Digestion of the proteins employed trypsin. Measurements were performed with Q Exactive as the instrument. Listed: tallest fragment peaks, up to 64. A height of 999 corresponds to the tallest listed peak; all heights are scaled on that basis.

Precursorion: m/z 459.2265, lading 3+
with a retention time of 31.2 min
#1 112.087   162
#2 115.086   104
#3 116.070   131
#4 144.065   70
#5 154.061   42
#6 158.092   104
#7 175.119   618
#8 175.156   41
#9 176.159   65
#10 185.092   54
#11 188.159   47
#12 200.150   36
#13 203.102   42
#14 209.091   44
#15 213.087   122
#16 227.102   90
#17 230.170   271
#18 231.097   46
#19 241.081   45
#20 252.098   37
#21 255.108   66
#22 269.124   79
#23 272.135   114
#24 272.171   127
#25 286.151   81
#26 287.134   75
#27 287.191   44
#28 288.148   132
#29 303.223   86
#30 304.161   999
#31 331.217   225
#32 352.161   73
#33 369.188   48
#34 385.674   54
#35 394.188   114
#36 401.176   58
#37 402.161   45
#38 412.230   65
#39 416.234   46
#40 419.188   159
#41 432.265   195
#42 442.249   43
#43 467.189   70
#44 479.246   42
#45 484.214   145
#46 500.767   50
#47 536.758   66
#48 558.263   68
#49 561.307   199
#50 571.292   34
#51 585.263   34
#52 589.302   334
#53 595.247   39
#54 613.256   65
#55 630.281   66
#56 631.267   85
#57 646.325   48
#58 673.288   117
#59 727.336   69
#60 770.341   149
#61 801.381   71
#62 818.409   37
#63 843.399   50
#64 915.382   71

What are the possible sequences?
* (tmt)-TEEPDRDER: secure

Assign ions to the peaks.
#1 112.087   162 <imm R-NH3>
#2 115.086   104 <n/a>
#3 116.070   131 <n/a>
#4 144.065   70 <n/a>
#5 154.061   42 <n/a>
#6 158.092   104 <y1-NH3>
#7 175.119   618 <y1>
#8 175.156   41 <n/a>
#9 176.159   65 <n/a>
#10 185.092   54 <int(PD-CO)>
#11 188.159   47 <n/a>
#12 200.150   36 <n/a>
#13 203.102   42 <n/a>
#14 209.091   44 <int(EP-H2O)>
#15 213.087   122 <int(PD)>
#16 227.102   90 <int(EP)>
#17 230.170   271 <intact tag>
#18 231.097   46 <n/a>
#19 241.081   45 <n/a>
#20 252.098   37 <n/a>
#21 255.108   66 <n/a>
#22 269.124   79 <n/a>
#23 272.135   114 <int(DR)>
#24 272.171   127 <n/a>
#25 286.151   81 <y2-H2O>
#26 287.134   75 <y2-NH3>
#27 287.191   44 <n/a>
#28 288.148   132 <y4²⁺>
#29 303.223   86 <a1>
#30 304.161   999 <y2>
#31 331.217   225 <b1>
#32 352.161   73 <n/a>
#33 369.188   48 <int(PDR)>
#34 385.674   54 <y6-NH3²⁺>
#35 394.188   114 <y6²⁺>
#36 401.176   58 <y3-H2O>
#37 402.161   45 <y3-NH3>
#38 412.230   65 <n/a>
#39 416.234   46 <n/a>
#40 419.188   159 <y3>
#41 432.265   195 <a2>
#42 442.249   43 <b2-H2O>
#43 467.189   70 <n/a>
#44 479.246   42 <b6²⁺>
#45 484.214   145 <int(PDRD)>
#46 500.767   50 <n/a>
#47 536.758   66 <b7²⁺>
#48 558.263   68 <y4-NH3>
#49 561.307   199 <a3>
#50 571.292   34 <b3-H2O>
#51 585.263   34 <n/a>
#52 589.302   334 <b3>
#53 595.247   39 <n/a>
#54 613.256   65 <int(PDRDE)>
#55 630.281   66 <n/a>
#56 631.267   85 <n/a>
#57 646.325   48 <n/a>
#58 673.288   117 <y5-NH3>
#59 727.336   69 <n/a>
#60 770.341   149 <y6-NH3>
#61 801.381   71 <b5>
#62 818.409   37 <n/a>
#63 843.399   50 <n/a>
#64 915.382   71 <n/a>

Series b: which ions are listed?
b1, b3, b5, b6 and b7.

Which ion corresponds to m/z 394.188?
The ion y6²⁺ accounts for m/z 394.188: the last 6 residues (PDRDER), charge 2+.